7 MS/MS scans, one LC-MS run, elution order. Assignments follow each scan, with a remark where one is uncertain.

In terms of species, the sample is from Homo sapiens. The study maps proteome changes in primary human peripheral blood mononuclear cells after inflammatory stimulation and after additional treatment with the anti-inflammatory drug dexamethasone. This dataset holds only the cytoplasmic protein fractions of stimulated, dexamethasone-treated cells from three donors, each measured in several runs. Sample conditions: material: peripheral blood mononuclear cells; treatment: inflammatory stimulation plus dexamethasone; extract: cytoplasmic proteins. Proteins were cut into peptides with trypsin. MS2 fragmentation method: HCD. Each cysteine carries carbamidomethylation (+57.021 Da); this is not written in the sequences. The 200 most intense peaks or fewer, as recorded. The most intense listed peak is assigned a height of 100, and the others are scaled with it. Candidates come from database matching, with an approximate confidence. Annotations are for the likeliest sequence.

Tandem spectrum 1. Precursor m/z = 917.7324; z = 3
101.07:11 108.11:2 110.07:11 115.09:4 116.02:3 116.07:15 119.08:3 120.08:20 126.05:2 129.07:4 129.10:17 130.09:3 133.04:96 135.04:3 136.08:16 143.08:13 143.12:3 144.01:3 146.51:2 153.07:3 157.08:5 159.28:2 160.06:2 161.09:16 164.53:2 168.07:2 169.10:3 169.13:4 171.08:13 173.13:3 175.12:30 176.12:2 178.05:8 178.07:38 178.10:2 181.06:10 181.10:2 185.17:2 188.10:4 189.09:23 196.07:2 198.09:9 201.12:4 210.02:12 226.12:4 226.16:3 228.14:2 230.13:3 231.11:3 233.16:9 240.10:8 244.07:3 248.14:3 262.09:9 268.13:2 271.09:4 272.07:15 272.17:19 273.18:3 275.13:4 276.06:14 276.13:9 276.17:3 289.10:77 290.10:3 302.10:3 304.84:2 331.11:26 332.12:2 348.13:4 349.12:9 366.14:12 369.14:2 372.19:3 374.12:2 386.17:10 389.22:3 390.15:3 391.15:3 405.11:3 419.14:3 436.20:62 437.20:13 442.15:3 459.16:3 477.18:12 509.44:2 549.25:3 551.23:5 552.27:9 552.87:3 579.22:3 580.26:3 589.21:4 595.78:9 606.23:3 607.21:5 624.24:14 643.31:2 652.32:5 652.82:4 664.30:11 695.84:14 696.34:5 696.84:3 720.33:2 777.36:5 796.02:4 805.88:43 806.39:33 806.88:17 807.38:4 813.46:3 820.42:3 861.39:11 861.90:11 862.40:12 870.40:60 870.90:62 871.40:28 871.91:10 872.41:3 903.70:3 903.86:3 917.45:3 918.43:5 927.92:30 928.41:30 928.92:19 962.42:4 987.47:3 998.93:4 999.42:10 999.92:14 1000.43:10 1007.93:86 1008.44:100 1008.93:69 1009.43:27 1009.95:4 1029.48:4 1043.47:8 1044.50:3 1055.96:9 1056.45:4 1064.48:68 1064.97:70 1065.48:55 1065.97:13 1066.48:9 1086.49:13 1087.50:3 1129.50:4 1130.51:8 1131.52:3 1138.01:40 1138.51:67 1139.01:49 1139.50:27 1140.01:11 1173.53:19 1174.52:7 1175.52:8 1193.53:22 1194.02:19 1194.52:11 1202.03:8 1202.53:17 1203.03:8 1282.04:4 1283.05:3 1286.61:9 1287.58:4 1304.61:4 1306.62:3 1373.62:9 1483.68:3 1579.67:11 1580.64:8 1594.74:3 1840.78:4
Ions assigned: [(175.12, "y1 +R"), (276.17, "y2 +T"), (436.20, "y3 +C"), (551.23, "y4 +D"), (664.30, "y5 +L"), (820.42, "y6 +R"), (552.27, "y9++ +GPE"), (595.78, "y10++ +S"), (652.32, "y11++ +L"), (695.84, "y12++ +S"), (777.36, "y13++ +Y"), (805.88, "y14++ +G"), (870.40, "y15++ +E"), (927.92, "y16++ +D"), (1007.93, "y17++ +C"), (1064.48, "y18++ +I"), (1138.01, "y19++ +F"), (1202.03, "y20++ +Q"), (1282.04, "y21++ +C"), (189.09, "b2 +ST"), (349.12, "b3 +C"), (477.18, "b4 +Q"), (624.24, "b5 +F"), (1029.48, "y8-NH3"), (1086.49, "y9-NH3"), (1173.53, "y10-NH3"), (1286.61, "y11-NH3"), (643.31, "y11-H2O++"), (1373.62, "y12-NH3"), (861.39, "y15-H2O++"), (998.93, "y17-H2O++"), (999.42, "y17-NH3++"), (1055.96, "y18-NH3++"), (1129.50, "y19-NH3++"), (1193.53, "y20-NH3++"), (171.08, "b2-H2O"), (331.11, "b3-H2O"), (459.16, "b4-H2O"), (606.23, "b5-H2O"), (607.21, "b5-NH3"), (161.09, "a2"), (173.13, "internal-SL-CO"), (201.12, "internal-SL"), (244.07, "internal-TC-H2O"), (248.14, "internal-QF-CO"), (262.09, "internal-TC"), (276.06, "internal-CD"), (276.13, "internal-QF"), (289.10, "internal-CQ"), (302.10, "internal-DEG"), (389.22, "internal-QFI"), (405.11, "internal-CDE"), (549.25, "internal-CQFI"), (101.07, "Q immonium"), (120.08, "F immonium"), (133.04, "C(cam) immonium"), (136.08, "Y immonium"), (176.12, "y1 isotope"), (290.10, "internal-CQ isotope"), (652.82, "y11++ isotope"), (696.34, "y12++ isotope"), (696.84, "y12++ 2nd isotope"), (806.39, "y14++ isotope"), (861.90, "y15-H2O++ isotope"), (862.40, "y15-H2O++ 2nd isotope"), (870.90, "y15++ isotope"), (871.40, "y15++ 2nd isotope"), (871.91, "y15++ 3rd isotope"), (999.92, "y17-NH3++ isotope"), (1000.43, "y17-NH3++ 2nd isotope"), (1008.44, "y17++ isotope"), (1008.93, "y17++ 2nd isotope"), (1009.43, "y17++ 3rd isotope"), (1056.45, "y18-NH3++ isotope"), (1064.97, "y18++ isotope"), (1065.48, "y18++ 2nd isotope"), (1065.97, "y18++ 3rd isotope"), (1087.50, "y9-NH3 isotope"), (1138.51, "y19++ isotope"), (1139.01, "y19++ 2nd isotope"), (1139.50, "y19++ 3rd isotope"), (1194.02, "y20-NH3++ isotope"), (1194.52, "y20-NH3++ 2nd isotope"), (1202.53, "y20++ isotope"), (1203.03, "y20++ 2nd isotope")]
Peptide call: STCQFICDEGYSLSGPERLDCTR, 99%
PTMs: only the fixed ones
Chemical formula: C112H175N33O42S3

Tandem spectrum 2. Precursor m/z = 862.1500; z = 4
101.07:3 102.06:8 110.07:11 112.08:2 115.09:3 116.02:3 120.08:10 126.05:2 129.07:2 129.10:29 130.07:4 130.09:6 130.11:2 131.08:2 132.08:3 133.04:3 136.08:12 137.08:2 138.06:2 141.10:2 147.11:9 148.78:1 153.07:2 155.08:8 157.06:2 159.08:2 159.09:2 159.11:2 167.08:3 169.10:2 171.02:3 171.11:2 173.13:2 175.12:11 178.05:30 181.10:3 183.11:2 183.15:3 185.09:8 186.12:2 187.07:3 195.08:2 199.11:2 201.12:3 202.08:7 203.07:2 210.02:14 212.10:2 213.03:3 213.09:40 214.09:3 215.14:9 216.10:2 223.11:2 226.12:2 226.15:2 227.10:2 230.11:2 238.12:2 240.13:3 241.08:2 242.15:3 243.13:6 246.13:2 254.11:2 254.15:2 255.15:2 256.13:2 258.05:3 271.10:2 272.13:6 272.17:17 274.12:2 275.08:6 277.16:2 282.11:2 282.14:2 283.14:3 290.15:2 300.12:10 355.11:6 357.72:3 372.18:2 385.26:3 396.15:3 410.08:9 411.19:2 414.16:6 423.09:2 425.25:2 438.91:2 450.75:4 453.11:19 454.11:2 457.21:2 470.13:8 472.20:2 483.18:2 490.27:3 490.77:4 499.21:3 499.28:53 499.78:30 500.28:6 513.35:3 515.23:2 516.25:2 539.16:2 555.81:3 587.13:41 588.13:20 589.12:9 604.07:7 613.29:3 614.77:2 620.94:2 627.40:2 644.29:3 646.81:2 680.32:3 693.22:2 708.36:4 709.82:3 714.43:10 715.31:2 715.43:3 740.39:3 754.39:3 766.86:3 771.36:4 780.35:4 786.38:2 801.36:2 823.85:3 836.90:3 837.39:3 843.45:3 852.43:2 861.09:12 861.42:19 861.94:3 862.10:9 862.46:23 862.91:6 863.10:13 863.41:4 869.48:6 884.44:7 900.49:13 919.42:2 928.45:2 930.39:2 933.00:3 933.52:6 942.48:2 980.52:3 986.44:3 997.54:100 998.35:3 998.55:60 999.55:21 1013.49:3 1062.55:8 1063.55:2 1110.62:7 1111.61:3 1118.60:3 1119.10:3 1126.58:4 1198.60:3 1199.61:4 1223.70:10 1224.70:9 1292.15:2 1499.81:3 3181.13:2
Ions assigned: [(175.12, "y1 +R"), (272.17, "y2 +P"), (385.26, "y3 +I"), (513.35, "y4 +K"), (627.40, "y5 +N"), (714.43, "y6 +S"), (357.72, "y6++"), (900.49, "y8 +GE"), (450.75, "y8++"), (997.54, "y9 +P"), (499.28, "y9++"), (1110.62, "y10 +L"), (555.81, "y10++"), (1223.70, "y11 +L"), (1499.81, "y13 +FE"), (255.15, "y2-NH3"), (980.52, "y9-NH3"), (490.27, "y9-H2O++"), (490.77, "y9-NH3++"), (282.11, "internal-PDS-H2O"), (300.12, "internal-PDS"), (414.16, "internal-NPDS"), (613.29, "internal-PGESNK"), (102.06, "E immonium"), (120.08, "F immonium"), (133.04, "C(cam) immonium"), (499.78, "y9++ isotope"), (500.28, "y9++ 2nd isotope"), (715.43, "y6 isotope"), (998.55, "y9 isotope"), (999.55, "y9 2nd isotope"), (1224.70, "y11 isotope")]
Peptide call: [+42.0106]-CNPDSNSANCLEEKGPMFELLPGESNKIPR, 60%; alternatively CNPDSNSANCLEEK[+42.0106]GPMFELLPGESNKIPR, 30%

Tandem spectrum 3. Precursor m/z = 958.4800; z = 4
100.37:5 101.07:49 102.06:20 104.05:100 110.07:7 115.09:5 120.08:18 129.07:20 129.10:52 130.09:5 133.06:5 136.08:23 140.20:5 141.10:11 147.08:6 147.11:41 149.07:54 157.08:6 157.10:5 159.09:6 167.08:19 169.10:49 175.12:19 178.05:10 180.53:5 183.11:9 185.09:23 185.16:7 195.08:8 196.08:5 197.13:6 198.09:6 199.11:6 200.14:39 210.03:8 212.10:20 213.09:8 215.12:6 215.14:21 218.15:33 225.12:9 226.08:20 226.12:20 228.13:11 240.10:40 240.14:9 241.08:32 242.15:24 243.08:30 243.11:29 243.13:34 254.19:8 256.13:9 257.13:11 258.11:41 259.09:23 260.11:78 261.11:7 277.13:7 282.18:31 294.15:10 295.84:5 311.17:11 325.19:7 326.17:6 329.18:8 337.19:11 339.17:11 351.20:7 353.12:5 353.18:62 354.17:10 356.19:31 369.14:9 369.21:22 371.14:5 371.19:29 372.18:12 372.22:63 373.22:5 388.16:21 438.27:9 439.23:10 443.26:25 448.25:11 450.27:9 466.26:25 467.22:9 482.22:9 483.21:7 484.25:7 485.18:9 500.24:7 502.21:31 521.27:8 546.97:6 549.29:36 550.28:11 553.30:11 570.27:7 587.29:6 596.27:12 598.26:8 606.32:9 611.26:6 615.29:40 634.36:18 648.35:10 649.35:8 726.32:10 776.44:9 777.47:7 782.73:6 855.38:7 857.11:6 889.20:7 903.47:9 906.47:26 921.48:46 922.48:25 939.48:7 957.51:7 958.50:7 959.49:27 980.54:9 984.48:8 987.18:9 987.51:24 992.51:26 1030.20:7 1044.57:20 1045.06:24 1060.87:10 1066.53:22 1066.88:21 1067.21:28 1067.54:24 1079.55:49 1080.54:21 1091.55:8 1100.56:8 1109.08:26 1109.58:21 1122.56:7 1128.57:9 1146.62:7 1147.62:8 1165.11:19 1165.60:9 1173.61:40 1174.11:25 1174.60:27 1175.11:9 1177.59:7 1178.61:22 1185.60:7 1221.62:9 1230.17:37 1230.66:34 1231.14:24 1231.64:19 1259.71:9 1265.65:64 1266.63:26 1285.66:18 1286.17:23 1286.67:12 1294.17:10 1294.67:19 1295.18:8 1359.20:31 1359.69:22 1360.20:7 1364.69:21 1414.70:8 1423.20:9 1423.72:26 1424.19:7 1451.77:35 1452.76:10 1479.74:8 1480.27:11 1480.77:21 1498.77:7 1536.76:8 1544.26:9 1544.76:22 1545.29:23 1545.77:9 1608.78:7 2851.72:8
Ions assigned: [(147.11, "y1 +K"), (218.15, "y2 +A"), (549.29, "y5 +TTE"), (648.35, "y6 +V"), (776.44, "y7 +K"), (1146.62, "y10 +QLE"), (1259.71, "y11 +L"), (1044.57, "y18++"), (1109.08, "y19++ +E"), (1173.61, "y20++ +E"), (782.73, "y20+++"), (1230.17, "y21++ +L"), (1294.67, "y22++ +Q[+0.9840]"), (1359.20, "y23++ +E"), (906.47, "y23+++"), (1423.72, "y24++ +E"), (1480.27, "y25++ +L"), (987.18, "y25+++"), (1544.76, "y26++ +E"), (1030.20, "y26+++"), (1608.78, "y27++ +Q"), (260.11, "b2 +MQ"), (388.16, "b3 +Q"), (502.21, "b4 +N"), (615.29, "b5 +I"), (1128.57, "b28+++"), (129.10, "y1-H2O"), (130.09, "y1-NH3"), (200.14, "y2-H2O"), (329.18, "y3-H2O"), (1100.56, "y19-NH3++"), (1165.11, "y20-NH3++"), (1221.62, "y21-NH3++"), (1285.66, "y22-H2O++"), (1414.70, "y24-H2O++"), (243.08, "b2-NH3"), (371.14, "b3-NH3"), (485.18, "b4-NH3"), (598.26, "b5-NH3"), (726.32, "b6-NH3"), (855.38, "b7-NH3"), (587.29, "a5"), (353.18, "internal-IQE-H2O"), (356.19, "internal-QNI"), (371.19, "internal-IQE"), (484.25, "internal-QQNI"), (500.24, "internal-QELE"), (101.07, "Q immonium"), (102.06, "E immonium"), (104.05, "M immonium"), (261.11, "b2 isotope"), (649.35, "y6 isotope"), (987.51, "y25+++ isotope"), (1045.06, "y18++ isotope"), (1109.58, "y19++ isotope"), (1147.62, "y10 isotope"), (1165.60, "y20-NH3++ isotope"), (1174.11, "y20++ isotope"), (1174.60, "y20++ 2nd isotope"), (1175.11, "y20++ 3rd isotope"), (1230.66, "y21++ isotope"), (1286.17, "y22-H2O++ isotope"), (1286.67, "y22-H2O++ 2nd isotope"), (1295.18, "y22++ isotope"), (1359.69, "y23++ isotope"), (1360.20, "y23++ 2nd isotope"), (1480.77, "y25++ isotope")]
Peptide call: MQQNIQELEEQ[+0.9840]LEEEESARQKLQLEKVTTEAK, 98%
PTMs: deamidation on Q11
Chemical formula: C160H268N44O62S

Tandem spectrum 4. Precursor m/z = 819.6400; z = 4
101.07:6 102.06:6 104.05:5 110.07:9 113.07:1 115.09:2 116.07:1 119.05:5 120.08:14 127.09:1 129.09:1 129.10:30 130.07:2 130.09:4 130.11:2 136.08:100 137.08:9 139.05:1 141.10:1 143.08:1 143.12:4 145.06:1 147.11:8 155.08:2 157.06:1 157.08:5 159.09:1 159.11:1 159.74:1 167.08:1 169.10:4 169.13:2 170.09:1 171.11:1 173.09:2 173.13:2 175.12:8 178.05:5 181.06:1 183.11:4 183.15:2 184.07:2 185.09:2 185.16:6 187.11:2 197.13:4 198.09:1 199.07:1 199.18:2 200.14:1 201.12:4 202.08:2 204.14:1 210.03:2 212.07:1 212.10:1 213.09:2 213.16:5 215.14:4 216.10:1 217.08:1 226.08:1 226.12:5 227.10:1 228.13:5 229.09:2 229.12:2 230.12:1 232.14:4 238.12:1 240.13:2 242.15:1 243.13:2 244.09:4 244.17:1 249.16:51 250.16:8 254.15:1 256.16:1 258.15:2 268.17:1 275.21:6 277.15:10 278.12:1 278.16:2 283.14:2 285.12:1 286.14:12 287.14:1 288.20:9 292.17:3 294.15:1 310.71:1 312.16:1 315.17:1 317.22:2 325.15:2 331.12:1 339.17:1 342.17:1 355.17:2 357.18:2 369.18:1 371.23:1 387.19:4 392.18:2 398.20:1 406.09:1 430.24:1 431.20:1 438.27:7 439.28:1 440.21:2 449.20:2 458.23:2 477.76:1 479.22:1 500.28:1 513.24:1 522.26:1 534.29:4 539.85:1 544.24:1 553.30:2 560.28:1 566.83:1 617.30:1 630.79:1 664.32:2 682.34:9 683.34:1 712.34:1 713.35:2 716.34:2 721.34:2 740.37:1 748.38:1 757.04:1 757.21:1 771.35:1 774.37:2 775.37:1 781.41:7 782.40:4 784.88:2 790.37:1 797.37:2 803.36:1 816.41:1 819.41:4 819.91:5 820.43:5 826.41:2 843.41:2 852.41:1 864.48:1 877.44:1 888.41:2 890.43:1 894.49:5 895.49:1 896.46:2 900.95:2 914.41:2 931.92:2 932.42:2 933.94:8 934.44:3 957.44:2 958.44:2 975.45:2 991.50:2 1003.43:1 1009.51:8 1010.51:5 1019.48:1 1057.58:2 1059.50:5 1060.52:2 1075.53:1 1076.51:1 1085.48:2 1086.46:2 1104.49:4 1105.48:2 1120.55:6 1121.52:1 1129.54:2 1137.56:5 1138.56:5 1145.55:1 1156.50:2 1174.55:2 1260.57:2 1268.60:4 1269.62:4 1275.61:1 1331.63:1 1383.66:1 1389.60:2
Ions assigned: [(147.11, "y1 +K"), (275.21, "y2 +K"), (438.27, "y3 +Y"), (553.30, "y4 +D"), (682.34, "y5 +E"), (781.41, "y6 +V"), (894.49, "y7 +L"), (1009.51, "y8 +D"), (1138.56, "y9 +Q[+0.9840]"), (1269.62, "y10 +M"), (1383.66, "y11 +N"), (277.15, "b2 +YL"), (392.18, "b3 +D"), (449.20, "b4 +G"), (1120.55, "b10"), (129.10, "y1-H2O"), (130.09, "y1-NH3"), (664.32, "y5-H2O"), (991.50, "y8-H2O"), (1121.52, "y9-NH3"), (797.37, "y13-NH3++"), (431.20, "b4-H2O"), (716.34, "b13-H2O++"), (249.16, "a2"), (143.12, "internal-GL-CO"), (155.08, "internal-TA-H2O"), (171.11, "internal-GL"), (173.09, "internal-TA"), (184.07, "internal-NS-H2O"), (185.16, "internal-LV-CO"), (197.13, "internal-LT-H2O"), (198.09, "internal-SQ-H2O"), (199.07, "internal-SE-H2O"), (200.14, "internal-LN-CO"), (201.12, "internal-LD-CO"), (202.08, "internal-NS"), (213.16, "internal-LV"), (215.14, "internal-LT"), (216.10, "internal-SQ"), (217.08, "internal-SE"), (228.13, "internal-LN"), (229.09, "internal-NN"), (229.12, "internal-LD"), (243.13, "internal-EL"), (286.14, "internal-LDG"), (292.17, "internal-YK"), (331.12, "internal-NSE"), (339.17, "internal-ELN-H2O"), (357.18, "internal-ELN"), (387.19, "internal-DGLT"), (458.23, "internal-TAER"), (101.07, "Q immonium"), (102.06, "E immonium"), (104.05, "M immonium"), (136.08, "Y immonium"), (130.11, "y1-H2O isotope"), (137.08, "Y immonium isotope"), (250.16, "a2 isotope"), (278.16, "b2 isotope"), (439.28, "y3 isotope"), (683.34, "y5 isotope"), (895.49, "y7 isotope"), (1010.51, "y8 isotope")]
Peptide call: YLDGLTAERTSQNSELNNMQ[+0.9840]DLVEDYKK, 60%; alternatively YLDGLTAERTSQN[+0.9840]SELNNMQDLVEDYKK, 10%; alternatively YLDGLTAERTSQNSELN[+0.9840]NMQDLVEDYKK, 10%; alternatively YLDGLTAERTSQNSELNN[+0.9840]MQDLVEDYKK, 10%

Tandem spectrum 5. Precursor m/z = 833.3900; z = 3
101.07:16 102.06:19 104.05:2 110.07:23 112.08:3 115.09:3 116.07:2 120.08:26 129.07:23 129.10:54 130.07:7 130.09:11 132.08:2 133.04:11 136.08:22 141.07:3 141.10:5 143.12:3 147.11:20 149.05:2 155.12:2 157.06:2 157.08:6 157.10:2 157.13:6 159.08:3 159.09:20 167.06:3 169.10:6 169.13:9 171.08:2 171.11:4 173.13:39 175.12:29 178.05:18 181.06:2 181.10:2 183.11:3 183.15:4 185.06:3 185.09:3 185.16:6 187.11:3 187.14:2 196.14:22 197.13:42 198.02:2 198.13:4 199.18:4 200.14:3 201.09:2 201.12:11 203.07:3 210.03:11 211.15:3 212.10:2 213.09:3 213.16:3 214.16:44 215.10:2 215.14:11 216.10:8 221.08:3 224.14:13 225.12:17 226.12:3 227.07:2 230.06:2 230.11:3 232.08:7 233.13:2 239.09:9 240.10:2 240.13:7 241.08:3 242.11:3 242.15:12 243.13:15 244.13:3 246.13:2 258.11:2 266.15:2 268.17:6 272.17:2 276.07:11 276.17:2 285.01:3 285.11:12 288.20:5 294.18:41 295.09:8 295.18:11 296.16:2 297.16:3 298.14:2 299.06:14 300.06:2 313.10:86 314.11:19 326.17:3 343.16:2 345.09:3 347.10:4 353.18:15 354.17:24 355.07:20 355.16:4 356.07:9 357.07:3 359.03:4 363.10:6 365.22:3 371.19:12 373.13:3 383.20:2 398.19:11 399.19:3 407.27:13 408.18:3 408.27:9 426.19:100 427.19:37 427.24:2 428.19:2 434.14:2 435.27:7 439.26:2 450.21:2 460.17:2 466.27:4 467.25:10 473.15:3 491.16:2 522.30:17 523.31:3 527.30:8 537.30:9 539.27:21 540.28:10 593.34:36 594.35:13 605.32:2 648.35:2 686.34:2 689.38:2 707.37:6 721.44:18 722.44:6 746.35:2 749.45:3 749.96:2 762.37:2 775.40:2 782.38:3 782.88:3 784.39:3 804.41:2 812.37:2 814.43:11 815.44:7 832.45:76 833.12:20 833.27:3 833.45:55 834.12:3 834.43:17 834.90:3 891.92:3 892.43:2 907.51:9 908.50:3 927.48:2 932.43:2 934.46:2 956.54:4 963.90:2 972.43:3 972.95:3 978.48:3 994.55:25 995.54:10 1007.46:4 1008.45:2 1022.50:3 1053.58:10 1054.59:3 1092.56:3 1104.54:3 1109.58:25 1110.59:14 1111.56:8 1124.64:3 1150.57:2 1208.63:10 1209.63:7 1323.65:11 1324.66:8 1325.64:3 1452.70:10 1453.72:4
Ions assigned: [(175.12, "y1 +R"), (288.20, "y2 +L"), (435.27, "y3 +F"), (522.30, "y4 +S"), (593.34, "y5 +A"), (721.44, "y6 +K"), (907.51, "y7 +W"), (994.55, "y8 +S"), (1109.58, "y9 +D"), (1208.63, "y10 +V"), (1323.65, "y11 +D"), (1452.70, "y12 +E"), (891.92, "y15++ +DSQ"), (1007.46, "y17++ +AC"), (242.15, "b2 +QI"), (371.19, "b3 +E"), (1092.56, "y9-NH3"), (782.38, "y13-NH3++"), (224.14, "b2-H2O"), (225.12, "b2-NH3"), (353.18, "b3-H2O"), (354.17, "b3-NH3"), (466.27, "b4-H2O"), (467.25, "b4-NH3"), (537.30, "b5-H2O"), (812.37, "b7-H2O"), (101.07, "a1"), (214.16, "a2"), (345.09, "internal-CDS-H2O"), (347.10, "internal-ACD"), (363.10, "internal-CDS"), (373.13, "internal-QED"), (434.14, "internal-ACDS"), (460.17, "internal-DSQE"), (491.16, "internal-CDSQ"), (102.06, "E immonium"), (120.08, "F immonium"), (133.04, "C(cam) immonium"), (159.09, "W immonium"), (523.31, "y4 isotope"), (594.35, "y5 isotope"), (722.44, "y6 isotope"), (782.88, "y13-NH3++ isotope"), (908.50, "y7 isotope"), (1209.63, "y10 isotope"), (1324.66, "y11 isotope")]
Peptide call: QIELACDSQEDVDSWKASFLR as its M+1 isotope, 70%; alternatively QIELACDSQ[+0.9840]EDVDSWKASFLR, 20%

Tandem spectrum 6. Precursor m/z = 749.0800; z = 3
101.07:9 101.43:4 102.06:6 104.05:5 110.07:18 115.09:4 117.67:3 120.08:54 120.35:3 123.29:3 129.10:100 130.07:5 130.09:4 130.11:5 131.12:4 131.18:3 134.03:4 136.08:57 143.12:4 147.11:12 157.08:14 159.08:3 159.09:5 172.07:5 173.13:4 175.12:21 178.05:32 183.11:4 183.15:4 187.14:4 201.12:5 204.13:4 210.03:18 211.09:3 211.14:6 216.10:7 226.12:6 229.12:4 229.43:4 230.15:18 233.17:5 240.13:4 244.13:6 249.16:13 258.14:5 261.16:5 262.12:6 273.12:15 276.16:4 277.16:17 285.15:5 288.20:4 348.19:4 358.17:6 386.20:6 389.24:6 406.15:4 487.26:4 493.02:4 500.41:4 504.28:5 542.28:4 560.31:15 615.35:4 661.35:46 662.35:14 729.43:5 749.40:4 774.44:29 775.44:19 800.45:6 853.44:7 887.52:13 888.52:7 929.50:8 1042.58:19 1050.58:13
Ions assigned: [(147.11, "y1 +K"), (276.16, "y2 +E"), (389.24, "y3 +L"), (560.31, "y5 +GN"), (661.35, "y6 +T"), (774.44, "y7 +I"), (887.52, "y8 +L"), (1050.58, "y9 +Y"), (230.15, "b2 +TK"), (129.10, "y1-H2O"), (130.09, "y1-NH3"), (258.14, "y2-H2O"), (273.12, "internal-TGN"), (285.15, "internal-GNL"), (348.19, "internal-LSF"), (386.20, "internal-ITGN"), (504.28, "internal-FDKL"), (102.06, "E immonium"), (120.08, "F immonium"), (136.08, "Y immonium"), (130.11, "y1-H2O isotope"), (662.35, "y6 isotope"), (775.44, "y7 isotope"), (888.52, "y8 isotope")]
Peptide call: TKNFDKLSFLYLITGNLEK as its M+1 isotope, 85%; alternatively TKN[+0.9840]FDKLSFLYLITGNLEK, 5%
PTMs: none
Chemical formula: C105H166N24O30

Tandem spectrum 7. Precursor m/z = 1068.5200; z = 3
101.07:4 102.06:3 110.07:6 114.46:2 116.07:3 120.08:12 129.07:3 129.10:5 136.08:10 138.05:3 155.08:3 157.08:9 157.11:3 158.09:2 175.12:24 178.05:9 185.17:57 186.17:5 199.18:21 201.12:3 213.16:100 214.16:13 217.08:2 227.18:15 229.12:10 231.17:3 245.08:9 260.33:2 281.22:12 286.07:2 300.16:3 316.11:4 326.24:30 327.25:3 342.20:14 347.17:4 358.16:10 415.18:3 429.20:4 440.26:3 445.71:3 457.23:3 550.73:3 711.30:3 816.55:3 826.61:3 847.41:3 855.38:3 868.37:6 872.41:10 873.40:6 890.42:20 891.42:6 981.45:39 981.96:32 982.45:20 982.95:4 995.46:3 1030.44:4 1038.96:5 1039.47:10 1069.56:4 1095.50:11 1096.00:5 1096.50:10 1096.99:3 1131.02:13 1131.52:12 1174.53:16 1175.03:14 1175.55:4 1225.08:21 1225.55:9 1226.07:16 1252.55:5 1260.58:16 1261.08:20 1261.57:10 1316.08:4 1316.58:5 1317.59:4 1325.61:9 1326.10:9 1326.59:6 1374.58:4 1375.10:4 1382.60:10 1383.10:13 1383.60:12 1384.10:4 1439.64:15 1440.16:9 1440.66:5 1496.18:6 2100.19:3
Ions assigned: [(175.12, "y1 +R"), (347.17, "y3 +GD"), (890.42, "y7"), (445.71, "y7++"), (981.45, "y16++"), (1038.96, "y17++ +D"), (1095.50, "y18++ +L"), (1131.02, "y19++ +A"), (1174.53, "y20++ +S"), (1225.08, "y21++ +T"), (1260.58, "y22++ +A"), (1382.60, "y24++ +DE"), (213.16, "b2 +VL"), (326.24, "b3 +I"), (157.11, "y1-H2O"), (158.09, "y1-NH3"), (872.41, "y7-H2O"), (873.40, "y7-NH3"), (1030.44, "y17-NH3++"), (1316.08, "y23-H2O++"), (185.17, "a2"), (199.18, "internal-LI-CO"), (201.12, "internal-LD-CO"), (217.08, "internal-DE-CO"), (227.18, "internal-LI"), (229.12, "internal-LD"), (245.08, "internal-DE"), (316.11, "internal-DEA"), (342.20, "internal-ILD"), (358.16, "internal-LDE"), (429.20, "internal-LDEA"), (101.07, "Q immonium"), (102.06, "E immonium"), (186.17, "a2 isotope"), (214.16, "b2 isotope"), (327.25, "b3 isotope"), (891.42, "y7 isotope"), (981.96, "y16++ isotope"), (982.45, "y16++ 2nd isotope"), (982.95, "y16++ 3rd isotope"), (1039.47, "y17++ isotope"), (1096.00, "y18++ isotope"), (1096.50, "y18++ 2nd isotope"), (1096.99, "y18++ 3rd isotope"), (1131.52, "y19++ isotope"), (1175.03, "y20++ isotope"), (1261.08, "y22++ isotope"), (1261.57, "y22++ 2nd isotope"), (1316.58, "y23-H2O++ isotope"), (1383.10, "y24++ isotope"), (1383.60, "y24++ 2nd isotope"), (1384.10, "y24++ 3rd isotope")]
Peptide call: VLILDEATSALDVQCEQALQDWNSRGDR as its M+1 isotope, 90%
PTMs: only the fixed ones
Chemical formula: C134H216N40O49S